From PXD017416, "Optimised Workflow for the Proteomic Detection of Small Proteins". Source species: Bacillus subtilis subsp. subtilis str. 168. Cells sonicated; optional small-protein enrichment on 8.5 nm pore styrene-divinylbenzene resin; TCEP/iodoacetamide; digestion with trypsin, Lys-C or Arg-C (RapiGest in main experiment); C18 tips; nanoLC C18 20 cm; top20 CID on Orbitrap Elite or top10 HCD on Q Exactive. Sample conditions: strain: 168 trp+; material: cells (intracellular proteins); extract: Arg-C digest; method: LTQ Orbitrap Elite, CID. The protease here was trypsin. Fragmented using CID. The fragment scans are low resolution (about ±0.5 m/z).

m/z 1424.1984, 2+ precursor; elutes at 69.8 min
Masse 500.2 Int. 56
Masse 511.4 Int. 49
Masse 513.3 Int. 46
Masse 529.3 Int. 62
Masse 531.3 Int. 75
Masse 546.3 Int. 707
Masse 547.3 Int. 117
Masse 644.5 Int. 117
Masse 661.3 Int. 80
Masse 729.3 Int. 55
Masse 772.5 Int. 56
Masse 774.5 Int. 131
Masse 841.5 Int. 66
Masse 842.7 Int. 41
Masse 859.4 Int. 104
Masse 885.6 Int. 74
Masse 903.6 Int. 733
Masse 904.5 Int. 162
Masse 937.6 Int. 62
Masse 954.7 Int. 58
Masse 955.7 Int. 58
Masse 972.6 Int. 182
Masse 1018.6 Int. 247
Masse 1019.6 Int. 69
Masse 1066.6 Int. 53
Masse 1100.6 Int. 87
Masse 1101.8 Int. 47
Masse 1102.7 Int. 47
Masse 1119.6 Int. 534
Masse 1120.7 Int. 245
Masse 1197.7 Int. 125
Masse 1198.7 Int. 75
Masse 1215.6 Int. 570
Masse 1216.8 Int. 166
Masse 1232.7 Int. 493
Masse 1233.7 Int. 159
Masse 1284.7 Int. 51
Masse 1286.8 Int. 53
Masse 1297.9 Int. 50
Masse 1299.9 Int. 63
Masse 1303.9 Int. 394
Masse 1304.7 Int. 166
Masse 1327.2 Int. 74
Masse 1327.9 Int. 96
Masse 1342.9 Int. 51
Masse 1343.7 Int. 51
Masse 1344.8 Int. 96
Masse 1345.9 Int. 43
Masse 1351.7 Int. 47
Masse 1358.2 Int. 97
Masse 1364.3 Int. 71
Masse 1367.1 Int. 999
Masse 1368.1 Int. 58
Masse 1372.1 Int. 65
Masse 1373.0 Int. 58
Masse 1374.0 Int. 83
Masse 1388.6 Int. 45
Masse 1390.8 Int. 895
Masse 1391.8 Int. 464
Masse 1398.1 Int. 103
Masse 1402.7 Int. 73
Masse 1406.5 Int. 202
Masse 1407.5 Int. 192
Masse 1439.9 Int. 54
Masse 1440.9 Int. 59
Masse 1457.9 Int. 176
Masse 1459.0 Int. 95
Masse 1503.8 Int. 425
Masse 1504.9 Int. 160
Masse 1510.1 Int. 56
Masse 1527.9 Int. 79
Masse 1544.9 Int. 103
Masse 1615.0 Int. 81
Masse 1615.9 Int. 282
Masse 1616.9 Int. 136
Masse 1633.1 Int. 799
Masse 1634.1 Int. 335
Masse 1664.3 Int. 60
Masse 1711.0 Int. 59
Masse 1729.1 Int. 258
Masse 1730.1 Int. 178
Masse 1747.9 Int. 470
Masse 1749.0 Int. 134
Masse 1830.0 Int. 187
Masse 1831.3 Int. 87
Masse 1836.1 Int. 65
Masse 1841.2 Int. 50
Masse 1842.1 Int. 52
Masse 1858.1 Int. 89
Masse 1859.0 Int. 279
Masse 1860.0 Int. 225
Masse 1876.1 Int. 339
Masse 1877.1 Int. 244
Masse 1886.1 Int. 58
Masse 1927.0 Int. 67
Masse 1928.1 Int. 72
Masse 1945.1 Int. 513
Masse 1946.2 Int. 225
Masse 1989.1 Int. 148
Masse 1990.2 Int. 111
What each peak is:
m/z 1367.1: y25²⁺
m/z 1390.8: y13
m/z 1633.1: y15
m/z 903.6: y8
m/z 546.3: y5
m/z 1215.6: b11
m/z 1119.6: y10
m/z 1945.1: b18
m/z 1232.7: y11
m/z 1747.9: y16
m/z 1391.8: y13 isotope
m/z 1503.8: y14
m/z 1303.9: y12
m/z 1876.1: y17
m/z 1634.1: y15 isotope
m/z 1615.9: b15
m/z 1859.0: y17-NH3
m/z 1729.1: b16
m/z 1018.6: y9
m/z 1120.7: y10 isotope
m/z 1877.1: y17 isotope
m/z 1946.2: b18 isotope
m/z 1860.0: y17-NH3 isotope
m/z 1830.0: b17
m/z 972.6: b9
m/z 1730.1: b16 isotope
m/z 1457.9: b13
m/z 1216.8: b11 isotope
m/z 904.5: y8 isotope
m/z 1504.9: y14 isotope
m/z 1233.7: y11 isotope
m/z 1989.1: y18
m/z 1616.9: b15 isotope
m/z 1749.0: y16 isotope
m/z 774.5: y7
m/z 1197.7: b11-H2O
m/z 644.5: b6
m/z 547.3: y5 isotope
m/z 1990.2: y18 isotope
m/z 859.4: b8
m/z 1544.9: b14
m/z 1344.8: b12
m/z 1327.9: b12-NH3
m/z 1459.0: b13 isotope
m/z 1858.1: y17-H2O
m/z 1100.6: b10
m/z 1615.0: y15-H2O
m/z 1527.9: b14-NH3
m/z 531.3: b5
m/z 885.6: y8-H2O
m/z 1019.6: y9 isotope
m/z 1927.0: b18-H2O
m/z 841.5: b8-H2O
m/z 529.3: y5-NH3
m/z 1440.9: b13-NH3
m/z 1711.0: b16-H2O
m/z 954.7: b9-H2O
m/z 772.5: b7
m/z 1439.9: b13-H2O
m/z 1286.8: y12-NH3
m/z 1101.8: b10 isotope
m/z 513.3: b5-H2O
m/z 1345.9: b12 isotope
m/z 842.7: b8-H2O isotope
Top candidate: DKATDLQSIQDEISALTDEIDGISNR
Confidence: 99%
Competing matches: none in contention
Chemical formula: C117H195N33O49
Calculated monoisotopic mass: 2846.3781 Da
Explained intensity: 85%
Residues the ladder does not order: K2-D5, I20-D21, G22-R26